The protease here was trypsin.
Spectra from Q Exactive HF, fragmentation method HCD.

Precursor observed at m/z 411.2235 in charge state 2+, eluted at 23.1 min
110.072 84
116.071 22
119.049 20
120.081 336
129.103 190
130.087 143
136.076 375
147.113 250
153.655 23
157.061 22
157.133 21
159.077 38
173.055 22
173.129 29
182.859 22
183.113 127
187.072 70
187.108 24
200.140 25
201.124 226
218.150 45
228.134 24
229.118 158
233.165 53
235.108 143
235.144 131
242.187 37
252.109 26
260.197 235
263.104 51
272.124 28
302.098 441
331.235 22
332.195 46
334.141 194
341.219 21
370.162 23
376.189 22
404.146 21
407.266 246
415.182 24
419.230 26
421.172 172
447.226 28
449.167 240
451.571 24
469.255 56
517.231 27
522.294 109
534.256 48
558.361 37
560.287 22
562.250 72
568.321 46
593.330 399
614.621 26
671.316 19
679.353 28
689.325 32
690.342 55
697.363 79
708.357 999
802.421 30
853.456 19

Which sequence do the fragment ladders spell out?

The precursor sits at m/z 411.2235 with charge 2+, so the neutral mass is 820.432 Da.

Series: y; read from: C-terminus; start: water plus a proton (19.018):
y1 147.113: +128.095 = K
y2 260.197: +113.084 = L/I
y3 407.266: +147.069 = F
y4 522.294: +115.028 = D
y5 593.330: +71.036 = A
y6 708.357: +115.027 = D
From the final y ion to the whole peptide (MH+): 113.08 = L/I

b series, reading in from the N-terminus, initial value a proton (1.007):
b2 229.118: +228.111 = possibly D + L/I, or E + V, or M + P
b(n) 415.182: +186.064 = possibly W, or A + D, or E + G
b(n) 562.250: +147.068 = F
Last b ion to whole peptide (MH+, less water): 241.18 = possibly K + L/I

The spectrum matches IDADFLK, whose calculated mass is 820.433 Da. The steps do not tell L from I, so the letters chosen there are not shown by the ladders.

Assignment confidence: 0.99
Marked peaks:
120.081 immonium F
129.103 y1-H2O+
130.087 y1-NH3+
147.113 y1+
159.077 int DA-CO
187.072 int DA
201.124 a2+
229.118 b2+
235.108 int DF-CO
242.187 y2-H2O+
260.197 y2+
263.104 int DF
302.098 int DAD
334.141 int ADF
376.189 int DFL
407.266 y3+
415.182 b4+
447.226 int ADFL
449.167 int DADF
522.294 y4+
534.256 a5+
562.250 b5+
593.330 y5+
690.342 y6-H2O+
708.357 y6+